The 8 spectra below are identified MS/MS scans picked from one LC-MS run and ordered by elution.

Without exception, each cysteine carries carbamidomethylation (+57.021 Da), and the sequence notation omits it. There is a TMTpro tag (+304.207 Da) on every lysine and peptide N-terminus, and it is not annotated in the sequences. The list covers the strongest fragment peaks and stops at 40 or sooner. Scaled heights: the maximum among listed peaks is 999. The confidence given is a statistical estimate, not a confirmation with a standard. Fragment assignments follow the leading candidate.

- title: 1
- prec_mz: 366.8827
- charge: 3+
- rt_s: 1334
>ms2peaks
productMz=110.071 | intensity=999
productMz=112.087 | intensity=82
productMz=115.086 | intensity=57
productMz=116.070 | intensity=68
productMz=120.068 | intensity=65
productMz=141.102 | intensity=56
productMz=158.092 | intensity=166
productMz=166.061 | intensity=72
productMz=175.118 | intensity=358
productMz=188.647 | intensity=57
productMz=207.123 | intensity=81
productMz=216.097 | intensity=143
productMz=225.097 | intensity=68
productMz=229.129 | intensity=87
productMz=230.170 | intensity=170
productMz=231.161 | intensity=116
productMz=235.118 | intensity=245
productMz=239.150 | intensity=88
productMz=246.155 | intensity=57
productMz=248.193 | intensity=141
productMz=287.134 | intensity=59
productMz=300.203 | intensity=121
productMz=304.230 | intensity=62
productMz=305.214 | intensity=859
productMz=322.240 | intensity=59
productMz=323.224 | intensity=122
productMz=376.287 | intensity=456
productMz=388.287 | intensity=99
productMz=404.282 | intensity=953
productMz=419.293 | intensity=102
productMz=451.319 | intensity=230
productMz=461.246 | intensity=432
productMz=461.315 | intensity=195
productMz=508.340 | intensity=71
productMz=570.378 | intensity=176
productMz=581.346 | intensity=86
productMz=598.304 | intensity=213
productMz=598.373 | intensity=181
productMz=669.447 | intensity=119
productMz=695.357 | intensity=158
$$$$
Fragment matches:
- y1, 175.118
- y2, 246.155
- y4, 461.246
- y5, 598.304
- y6, 695.357
- b1, 404.282
- y1-NH3, 158.092
- y2-NH3, 229.129
- a1, 376.287
- int(PH-CO), 207.123
- int(SQ), 216.097
- int(HS), 225.097
- int(PH), 235.118
- int(SQA), 287.134
- H immonium, 110.071
- R-NH3 immonium, 112.087
- cleaved tag, 305.214
Putative peptide: VPHSQAR [99%]
PTMs: only the fixed ones

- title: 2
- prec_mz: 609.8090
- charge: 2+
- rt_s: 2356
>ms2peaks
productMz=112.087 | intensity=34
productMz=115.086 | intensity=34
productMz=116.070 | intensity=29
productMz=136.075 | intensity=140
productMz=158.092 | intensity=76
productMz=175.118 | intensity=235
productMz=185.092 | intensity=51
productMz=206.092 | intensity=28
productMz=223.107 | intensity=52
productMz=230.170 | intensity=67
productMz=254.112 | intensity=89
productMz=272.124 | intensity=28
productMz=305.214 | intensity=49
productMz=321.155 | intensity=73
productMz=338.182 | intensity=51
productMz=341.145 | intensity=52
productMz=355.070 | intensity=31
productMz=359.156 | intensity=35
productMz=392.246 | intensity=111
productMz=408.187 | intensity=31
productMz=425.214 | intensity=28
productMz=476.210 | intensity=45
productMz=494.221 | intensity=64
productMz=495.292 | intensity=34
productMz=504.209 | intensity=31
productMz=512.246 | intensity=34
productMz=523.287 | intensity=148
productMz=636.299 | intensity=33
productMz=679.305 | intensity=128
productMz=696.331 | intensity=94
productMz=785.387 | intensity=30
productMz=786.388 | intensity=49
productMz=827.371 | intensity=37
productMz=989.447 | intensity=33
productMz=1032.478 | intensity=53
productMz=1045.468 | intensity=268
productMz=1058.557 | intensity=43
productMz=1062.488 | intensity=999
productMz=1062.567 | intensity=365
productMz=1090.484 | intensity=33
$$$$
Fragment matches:
- y1, 175.118
- y2, 338.182
- y3, 425.214
- y4, 512.246
- y6, 696.331
- y7, 827.371
- b1, 392.246
- b2, 523.287
- y1-NH3, 158.092
- y2-NH3, 321.155
- y3-NH3, 408.187
- y6-NH3, 679.305
- a2, 495.292
- int(PSS-H2O), 254.112
- int(PSS), 272.124
- int(PSSS), 359.156
- R-NH3 immonium, 112.087
- Y immonium, 136.075
- cleaved tag, 305.214
Putative peptide: SMPSSSYR [99%]
PTMs: only the fixed ones

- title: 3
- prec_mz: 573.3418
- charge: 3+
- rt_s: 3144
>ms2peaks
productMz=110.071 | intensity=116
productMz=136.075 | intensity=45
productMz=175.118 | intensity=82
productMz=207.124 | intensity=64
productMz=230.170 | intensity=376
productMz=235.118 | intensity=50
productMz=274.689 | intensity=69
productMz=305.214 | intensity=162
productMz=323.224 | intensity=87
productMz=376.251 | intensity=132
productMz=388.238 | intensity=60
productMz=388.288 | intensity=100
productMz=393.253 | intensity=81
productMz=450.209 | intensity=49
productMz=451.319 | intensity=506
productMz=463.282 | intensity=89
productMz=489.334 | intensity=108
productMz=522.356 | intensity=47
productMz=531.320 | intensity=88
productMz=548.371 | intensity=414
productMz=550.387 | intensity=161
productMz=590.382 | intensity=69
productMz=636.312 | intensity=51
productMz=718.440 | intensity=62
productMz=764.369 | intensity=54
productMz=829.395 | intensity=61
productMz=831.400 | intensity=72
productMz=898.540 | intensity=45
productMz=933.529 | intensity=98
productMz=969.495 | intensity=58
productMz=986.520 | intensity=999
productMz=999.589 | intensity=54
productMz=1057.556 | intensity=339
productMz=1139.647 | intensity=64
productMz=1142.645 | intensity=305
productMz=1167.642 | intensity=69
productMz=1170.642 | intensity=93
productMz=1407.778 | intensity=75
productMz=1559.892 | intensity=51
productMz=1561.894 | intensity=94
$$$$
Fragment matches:
- y1, 451.319
- y2, 548.371
- y2++, 274.689
- b6, 986.520
- b7, 1057.556
- b8, 1170.642
- b2-NH3, 531.320
- b6-NH3, 969.495
- a8, 1142.645
- cleaved tag, 305.214
Putative peptide: RSPPEDAIPK [90%]
PTMs: only the fixed ones

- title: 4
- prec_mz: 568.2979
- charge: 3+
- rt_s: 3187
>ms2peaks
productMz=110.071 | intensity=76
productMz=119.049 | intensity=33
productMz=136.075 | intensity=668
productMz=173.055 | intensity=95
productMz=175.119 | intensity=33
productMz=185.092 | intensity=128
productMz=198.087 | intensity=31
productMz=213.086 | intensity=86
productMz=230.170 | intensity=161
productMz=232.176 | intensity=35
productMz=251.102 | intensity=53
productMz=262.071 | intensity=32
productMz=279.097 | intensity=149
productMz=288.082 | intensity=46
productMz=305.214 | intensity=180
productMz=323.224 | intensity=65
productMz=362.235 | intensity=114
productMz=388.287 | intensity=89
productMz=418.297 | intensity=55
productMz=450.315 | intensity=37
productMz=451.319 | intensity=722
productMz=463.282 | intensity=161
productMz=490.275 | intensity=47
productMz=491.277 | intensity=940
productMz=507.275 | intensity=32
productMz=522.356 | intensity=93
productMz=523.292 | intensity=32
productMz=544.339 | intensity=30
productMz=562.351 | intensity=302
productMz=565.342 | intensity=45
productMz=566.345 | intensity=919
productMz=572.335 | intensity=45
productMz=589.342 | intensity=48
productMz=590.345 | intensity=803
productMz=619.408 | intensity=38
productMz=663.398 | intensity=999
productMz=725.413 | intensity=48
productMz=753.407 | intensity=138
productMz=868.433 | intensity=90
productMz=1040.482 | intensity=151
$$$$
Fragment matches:
- y1, 451.319
- y2, 566.345
- y3, 663.398
- b1, 362.235
- b2, 491.277
- b3, 590.345
- b4, 753.407
- b5, 868.433
- b7, 1040.482
- b3-H2O, 572.335
- a2, 463.282
- a3, 562.351
- a4, 725.413
- int(DG), 173.055
- int(DP-CO), 185.092
- int(DP), 213.086
- int(YD-CO), 251.102
- int(YD), 279.097
- int(DGD), 288.082
- Y immonium, 136.075
- cleaved tag, 305.214
Putative peptide: GEVYDGDPDK [99%]
PTMs: only the fixed ones

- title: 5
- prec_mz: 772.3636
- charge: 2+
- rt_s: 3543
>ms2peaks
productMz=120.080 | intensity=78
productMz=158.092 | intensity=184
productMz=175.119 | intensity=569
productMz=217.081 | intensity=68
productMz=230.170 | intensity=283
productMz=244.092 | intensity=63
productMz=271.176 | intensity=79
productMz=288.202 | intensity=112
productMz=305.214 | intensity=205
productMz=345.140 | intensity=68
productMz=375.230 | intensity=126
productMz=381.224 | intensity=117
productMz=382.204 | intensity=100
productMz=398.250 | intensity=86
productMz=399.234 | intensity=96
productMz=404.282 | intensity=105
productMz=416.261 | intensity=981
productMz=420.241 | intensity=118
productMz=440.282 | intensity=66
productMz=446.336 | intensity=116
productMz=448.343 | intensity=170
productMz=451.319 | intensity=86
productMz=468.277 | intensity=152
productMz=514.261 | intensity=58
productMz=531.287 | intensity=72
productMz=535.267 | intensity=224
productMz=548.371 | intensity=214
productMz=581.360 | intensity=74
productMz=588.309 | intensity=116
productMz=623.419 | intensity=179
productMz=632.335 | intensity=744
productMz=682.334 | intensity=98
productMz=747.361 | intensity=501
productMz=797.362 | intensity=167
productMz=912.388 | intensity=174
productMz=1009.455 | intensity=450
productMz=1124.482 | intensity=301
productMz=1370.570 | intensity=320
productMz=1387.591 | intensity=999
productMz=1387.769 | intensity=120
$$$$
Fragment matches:
- y1, 175.119
- y2, 288.202
- y3, 416.261
- y4, 531.287
- y5, 632.335
- y6, 747.361
- y8, 1009.455
- y9, 1124.482
- b1, 420.241
- b2, 535.267
- b3, 682.334
- b4, 797.362
- b5, 912.388
- y1-NH3, 158.092
- y2-NH3, 271.176
- y3-H2O, 398.250
- y3-NH3, 399.234
- y4-NH3, 514.261
- int(DT), 217.081
- int(DQ), 244.092
- int(TDQ), 345.140
- F immonium, 120.080
- cleaved tag, 305.214
Putative peptide: DDFDDTDQLR [99%]
PTMs: only the fixed ones

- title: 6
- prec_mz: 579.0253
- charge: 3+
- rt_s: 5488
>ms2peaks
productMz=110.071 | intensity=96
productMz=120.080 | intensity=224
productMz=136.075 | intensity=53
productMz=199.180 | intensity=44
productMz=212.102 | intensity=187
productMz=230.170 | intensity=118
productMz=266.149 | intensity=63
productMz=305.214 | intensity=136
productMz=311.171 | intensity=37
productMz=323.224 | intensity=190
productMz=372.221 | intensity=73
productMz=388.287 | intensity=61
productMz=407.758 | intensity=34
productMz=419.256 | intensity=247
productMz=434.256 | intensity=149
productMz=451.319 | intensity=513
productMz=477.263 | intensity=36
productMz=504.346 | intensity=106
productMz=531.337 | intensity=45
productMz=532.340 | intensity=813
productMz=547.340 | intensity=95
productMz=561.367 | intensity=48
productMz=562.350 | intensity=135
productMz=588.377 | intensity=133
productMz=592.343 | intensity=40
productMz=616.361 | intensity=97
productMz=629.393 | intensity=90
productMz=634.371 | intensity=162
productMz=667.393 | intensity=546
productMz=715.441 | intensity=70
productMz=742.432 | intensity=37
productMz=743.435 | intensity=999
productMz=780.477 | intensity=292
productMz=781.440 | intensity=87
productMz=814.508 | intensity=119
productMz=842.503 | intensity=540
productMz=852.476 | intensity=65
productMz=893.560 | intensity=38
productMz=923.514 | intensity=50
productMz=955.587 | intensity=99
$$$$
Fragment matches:
- y1, 451.319
- y3, 667.393
- y4, 780.477
- y5, 893.560
- b1, 419.256
- b2, 532.340
- b3, 629.393
- b4, 743.435
- b5, 842.503
- b6, 955.587
- y2-H2O, 562.350
- a2, 504.346
- a4, 715.441
- a5, 814.508
- int(PN), 212.102
- int(PNV), 311.171
- cleaved tag, 305.214
Putative peptide: NLPNVIISEK [99%]
PTMs: only the fixed ones

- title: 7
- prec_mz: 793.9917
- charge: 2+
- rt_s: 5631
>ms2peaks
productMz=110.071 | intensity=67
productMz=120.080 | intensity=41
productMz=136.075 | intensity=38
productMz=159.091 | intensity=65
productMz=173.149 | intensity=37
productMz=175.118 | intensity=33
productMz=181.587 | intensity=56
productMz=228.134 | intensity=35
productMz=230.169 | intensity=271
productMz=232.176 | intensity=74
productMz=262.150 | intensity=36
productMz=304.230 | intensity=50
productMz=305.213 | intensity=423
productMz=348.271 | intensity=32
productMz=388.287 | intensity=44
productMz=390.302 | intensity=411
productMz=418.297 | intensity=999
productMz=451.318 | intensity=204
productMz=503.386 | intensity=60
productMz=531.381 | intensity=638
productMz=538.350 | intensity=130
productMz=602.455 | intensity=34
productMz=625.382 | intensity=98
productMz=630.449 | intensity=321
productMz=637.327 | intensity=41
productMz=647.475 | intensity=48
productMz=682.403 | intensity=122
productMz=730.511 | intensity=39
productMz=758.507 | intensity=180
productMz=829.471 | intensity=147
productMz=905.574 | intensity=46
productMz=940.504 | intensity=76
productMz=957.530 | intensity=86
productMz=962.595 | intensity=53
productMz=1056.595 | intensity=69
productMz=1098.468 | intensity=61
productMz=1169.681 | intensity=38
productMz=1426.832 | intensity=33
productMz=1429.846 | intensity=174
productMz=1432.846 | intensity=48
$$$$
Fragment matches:
- y1, 451.318
- y2, 538.350
- y3, 625.382
- y4, 682.403
- y5, 829.471
- y6, 957.530
- y7, 1056.595
- y8, 1169.681
- b1, 418.297
- b2, 531.381
- b3, 630.449
- b4, 758.507
- b5, 905.574
- b6, 962.595
- y6-NH3, 940.504
- a1, 390.302
- a2, 503.386
- a3, 602.455
- a4, 730.511
- int(VQ), 228.134
- F immonium, 120.080
- cleaved tag, 305.213
Putative peptide: LIVQFGSSK [99%]
PTMs: only the fixed ones

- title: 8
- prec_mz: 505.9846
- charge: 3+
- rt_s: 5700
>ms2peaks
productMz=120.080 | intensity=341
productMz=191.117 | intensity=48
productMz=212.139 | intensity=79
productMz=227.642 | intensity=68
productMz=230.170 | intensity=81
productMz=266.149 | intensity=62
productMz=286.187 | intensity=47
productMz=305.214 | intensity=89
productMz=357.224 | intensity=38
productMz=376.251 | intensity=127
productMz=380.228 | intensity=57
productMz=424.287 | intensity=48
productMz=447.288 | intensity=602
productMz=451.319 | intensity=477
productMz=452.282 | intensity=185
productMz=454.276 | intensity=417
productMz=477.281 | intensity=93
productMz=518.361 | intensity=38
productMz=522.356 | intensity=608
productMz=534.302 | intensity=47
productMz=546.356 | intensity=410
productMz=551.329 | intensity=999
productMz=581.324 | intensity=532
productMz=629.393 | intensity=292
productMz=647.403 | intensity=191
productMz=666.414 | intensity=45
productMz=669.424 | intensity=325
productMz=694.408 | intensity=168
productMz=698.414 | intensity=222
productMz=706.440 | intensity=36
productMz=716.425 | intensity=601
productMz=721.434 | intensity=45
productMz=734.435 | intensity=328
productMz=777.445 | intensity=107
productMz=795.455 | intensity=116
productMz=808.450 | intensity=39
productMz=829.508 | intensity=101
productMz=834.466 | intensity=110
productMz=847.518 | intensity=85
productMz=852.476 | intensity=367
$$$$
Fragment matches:
- y1, 451.319
- y2, 522.356
- y3, 669.424
- y7+++, 357.224
- b1, 376.251
- b2, 447.288
- b3, 546.356
- b4, 647.403
- b5, 734.435
- b6, 847.518
- y6-NH3++, 477.281
- b4-H2O, 629.393
- b5-H2O, 716.425
- b6-H2O, 829.508
- a3, 518.361
- a5, 706.440
- F immonium, 120.080
- cleaved tag, 305.214
Putative peptide: AAVTSLFAK [99%]
PTMs: only the fixed ones

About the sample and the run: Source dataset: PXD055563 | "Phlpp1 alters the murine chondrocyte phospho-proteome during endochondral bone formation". The sample analysed here came from Mus musculus. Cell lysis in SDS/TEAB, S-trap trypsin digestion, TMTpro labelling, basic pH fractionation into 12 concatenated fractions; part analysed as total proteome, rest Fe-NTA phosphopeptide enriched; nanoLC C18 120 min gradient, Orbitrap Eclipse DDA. The sample: material: chondrocytes; extract: total protein (unenriched); fraction: 12. Proteolysis: trypsin.